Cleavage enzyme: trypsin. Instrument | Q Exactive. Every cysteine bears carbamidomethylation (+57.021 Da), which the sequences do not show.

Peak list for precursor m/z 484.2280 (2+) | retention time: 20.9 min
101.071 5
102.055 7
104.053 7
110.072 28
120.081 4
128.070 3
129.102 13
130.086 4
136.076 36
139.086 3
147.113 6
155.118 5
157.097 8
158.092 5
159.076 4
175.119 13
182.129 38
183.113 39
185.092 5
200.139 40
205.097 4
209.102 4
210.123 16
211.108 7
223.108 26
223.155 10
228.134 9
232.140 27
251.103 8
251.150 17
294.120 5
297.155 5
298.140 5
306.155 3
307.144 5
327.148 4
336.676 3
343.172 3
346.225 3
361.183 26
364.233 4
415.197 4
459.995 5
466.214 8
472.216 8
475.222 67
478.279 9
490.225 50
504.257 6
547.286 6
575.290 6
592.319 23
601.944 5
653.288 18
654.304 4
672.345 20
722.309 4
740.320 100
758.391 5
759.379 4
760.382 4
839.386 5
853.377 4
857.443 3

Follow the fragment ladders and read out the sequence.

Neutral mass 966.441 Da (precursor m/z 484.2280, 2+).

Series: y; read from: C-terminus; start: water plus a proton (19.018):
y1 175.119: +156.101 = R
y2 232.140: +57.021 = G
y3 361.183: +129.043 = E
y4 490.225: +129.042 = E
y5 653.288: +163.063 = Y
y6 740.320: +87.032 = S
y7 839.386: +99.066 = V
From the last y ion up to MH+: 128.06 = Q

Result: QVSYEEGR, 966.441 Da (calculated).

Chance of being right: 99%
Marked peaks:
a1	101.071
E immonium	102.055
Y immonium	136.076
y1-NH3	158.092
y1	175.119
a2	200.139
b2-H2O	210.123
b2-NH3	211.108
internal-SY-CO	223.108
b2	228.134
y2	232.140
internal-SY	251.103
b3-H2O	297.155
b3-NH3	298.140
y5^2+	327.148
y3-H2O	343.172
y3	361.183
y4-H2O	472.216
p-H2O^2+	475.222
y4	490.225
y5	653.288
y6-H2O	722.309
y6	740.320
y7	839.386
Another precursor seems to contribute: HLINNPSPAHGYK/3 at m/z 483.25, with y1 147.113, b2 251.150, b3 364.233, b4 478.279, y4 504.257, y5 575.290, b5 592.319, y6 672.345, y7 759.379